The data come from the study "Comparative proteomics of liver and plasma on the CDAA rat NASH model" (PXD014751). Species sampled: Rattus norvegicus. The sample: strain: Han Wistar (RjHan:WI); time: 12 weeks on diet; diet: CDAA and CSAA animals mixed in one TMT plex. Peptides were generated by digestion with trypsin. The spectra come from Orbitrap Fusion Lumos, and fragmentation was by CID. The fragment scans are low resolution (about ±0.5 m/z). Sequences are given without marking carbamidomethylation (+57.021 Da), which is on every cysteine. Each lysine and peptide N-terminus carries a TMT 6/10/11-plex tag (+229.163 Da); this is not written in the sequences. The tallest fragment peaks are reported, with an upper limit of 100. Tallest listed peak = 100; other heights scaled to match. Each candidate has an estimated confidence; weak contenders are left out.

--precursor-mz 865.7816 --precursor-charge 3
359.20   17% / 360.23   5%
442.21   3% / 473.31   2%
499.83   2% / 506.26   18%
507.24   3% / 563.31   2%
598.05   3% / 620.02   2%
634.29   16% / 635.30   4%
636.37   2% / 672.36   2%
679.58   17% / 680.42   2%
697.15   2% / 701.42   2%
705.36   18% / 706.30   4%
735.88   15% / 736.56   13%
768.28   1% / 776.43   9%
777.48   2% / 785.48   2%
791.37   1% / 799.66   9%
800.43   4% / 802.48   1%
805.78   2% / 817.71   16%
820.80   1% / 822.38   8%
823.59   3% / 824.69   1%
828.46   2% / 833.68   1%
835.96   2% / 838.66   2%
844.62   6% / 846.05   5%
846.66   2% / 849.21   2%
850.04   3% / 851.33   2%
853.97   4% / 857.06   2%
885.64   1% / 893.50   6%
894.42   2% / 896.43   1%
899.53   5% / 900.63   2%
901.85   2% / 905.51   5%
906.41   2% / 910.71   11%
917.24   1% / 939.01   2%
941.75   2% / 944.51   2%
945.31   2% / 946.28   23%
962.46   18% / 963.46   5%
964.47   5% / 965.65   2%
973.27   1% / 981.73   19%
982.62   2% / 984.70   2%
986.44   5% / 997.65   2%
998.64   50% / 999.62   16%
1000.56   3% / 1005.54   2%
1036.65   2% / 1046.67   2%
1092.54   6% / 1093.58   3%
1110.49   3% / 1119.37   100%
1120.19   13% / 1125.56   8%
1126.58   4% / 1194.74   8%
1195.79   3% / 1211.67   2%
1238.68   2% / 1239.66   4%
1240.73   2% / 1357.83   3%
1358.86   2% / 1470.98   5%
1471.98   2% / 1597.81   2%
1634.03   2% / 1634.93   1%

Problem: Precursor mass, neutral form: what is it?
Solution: 2594.323 Da, found by subtracting 1.00728 from the m/z and multiplying the difference by 3.

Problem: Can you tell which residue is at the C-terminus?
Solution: Arginine (R).

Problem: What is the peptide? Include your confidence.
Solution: LAEELNVPVYLYGEAAQM[+15.9949]PSR (prob. 0.99)

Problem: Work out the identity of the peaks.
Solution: y3 (359.20), y3+i (360.23), y4 (506.26), y4+i (507.24), y10(2+) (563.31), y11(2+) (620.02), y5 (634.29), y5+i (635.30), b10(2+) (679.58), y6 (705.36), y6+i (706.30), b11(2+) (735.88), y7 (776.43), y7+i (777.48), y14(2+) (799.66), b12(2+) (817.71), b13(2+) (846.05), b6 (899.53), b6+i (900.63), y8 (905.51), y8+i (906.41), b14(2+) (910.71), y9-H2O (944.51), b15(2+) (946.28), y9 (962.46), y9+i (963.46), b16(2+) (981.73), b7 (998.64), b7+i (999.62), b18(2+) (1119.37), y10 (1125.56), y10+i (1126.58), b9 (1194.74), b9+i (1195.79), b10 (1357.83), b10+i (1358.86), b11 (1470.98), b11+i (1471.98), y14 (1597.81), b12 (1634.03), b12+i (1634.93)

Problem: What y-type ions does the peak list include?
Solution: y3, y4, y5, y6, y7, y8, y9, y10, y11 and y14.

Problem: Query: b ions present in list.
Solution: b6, b7, b9, b10, b11, b12, b13, b14, b15, b16 and b18.